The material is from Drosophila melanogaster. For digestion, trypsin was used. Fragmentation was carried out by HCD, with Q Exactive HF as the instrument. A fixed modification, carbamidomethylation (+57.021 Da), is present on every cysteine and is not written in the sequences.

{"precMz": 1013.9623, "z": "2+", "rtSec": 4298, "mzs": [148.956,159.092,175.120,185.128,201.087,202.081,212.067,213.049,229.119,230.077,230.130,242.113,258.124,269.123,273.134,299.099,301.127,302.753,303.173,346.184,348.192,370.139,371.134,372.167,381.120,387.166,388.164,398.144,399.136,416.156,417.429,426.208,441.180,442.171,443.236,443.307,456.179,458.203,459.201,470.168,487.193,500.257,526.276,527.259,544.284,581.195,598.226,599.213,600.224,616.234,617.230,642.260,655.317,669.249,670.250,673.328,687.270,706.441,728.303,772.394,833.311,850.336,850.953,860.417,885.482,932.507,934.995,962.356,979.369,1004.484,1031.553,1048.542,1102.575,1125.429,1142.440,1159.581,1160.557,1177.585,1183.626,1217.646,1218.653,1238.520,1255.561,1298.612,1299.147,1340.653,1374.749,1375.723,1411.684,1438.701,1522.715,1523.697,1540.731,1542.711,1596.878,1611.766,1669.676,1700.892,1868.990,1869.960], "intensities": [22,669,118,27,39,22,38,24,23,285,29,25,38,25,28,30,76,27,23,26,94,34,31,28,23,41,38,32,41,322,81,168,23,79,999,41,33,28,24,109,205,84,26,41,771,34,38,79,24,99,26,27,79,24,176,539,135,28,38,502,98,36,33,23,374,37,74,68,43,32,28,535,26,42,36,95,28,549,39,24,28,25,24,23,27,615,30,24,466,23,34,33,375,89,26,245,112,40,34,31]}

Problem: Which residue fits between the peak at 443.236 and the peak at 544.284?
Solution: Delta = 101.048; match: threonine (T) (residue mass 101.048).

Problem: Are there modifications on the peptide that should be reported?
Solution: No modification to report.

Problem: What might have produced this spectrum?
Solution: DNWAEAYEYLVETPGNR (0.99)

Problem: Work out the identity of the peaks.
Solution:
y(1) 175.120
y(3) 346.184
y(4) 443.236
y(5) 544.284
y(6) 673.328
y(7) 772.394
y(8) 885.482
y(9) 1048.542
y(10) 1177.585
y(11) 1340.653
y(12) 1411.684
y(13) 1540.731
y(14) 1611.766
b(2) 230.077
b(3) 416.156
b(4) 487.193
b(5) 616.234
b(6) 687.270
b(7) 850.336
b(9) 1142.440
y(4)-NH3 426.208
y(5)-H2O 526.276
y(5)-NH3 527.259
y(6)-H2O 655.317
y(10)-H2O 1159.581
y(10)-NH3 1160.557
y(13)-H2O 1522.715
y(13)-NH3 1523.697
b(2)-H2O 212.067
b(2)-NH3 213.049
b(3)-H2O 398.144
b(4)-NH3 470.168
b(5)-H2O 598.226
b(5)-NH3 599.213
b(6)-NH3 670.250
b(7)-NH3 833.311
b(8)-NH3 962.356
a(2) 202.081
a(3) 388.164
a(4) 459.201
int. AE 201.087
int. VE 229.119
int. WA-CO 230.130
int. WA 258.124
int. PGN 269.123
int. NW-CO 273.134
int. NW 301.127
int. NWA 372.167
int. WAE 387.166
int. YEY 456.179
int. WAEA 458.203
W immonium 159.092

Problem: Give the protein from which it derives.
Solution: Carnitine O-Acetyl-Transferase, isoform A (CRAT, Q9VI16), residues 289 to 305 (other genes whose proteins hold it: 1).

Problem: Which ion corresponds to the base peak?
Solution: Assignment for m/z 443.236: y(4), i.e. the last 4 residues (PGNR), charge 1+.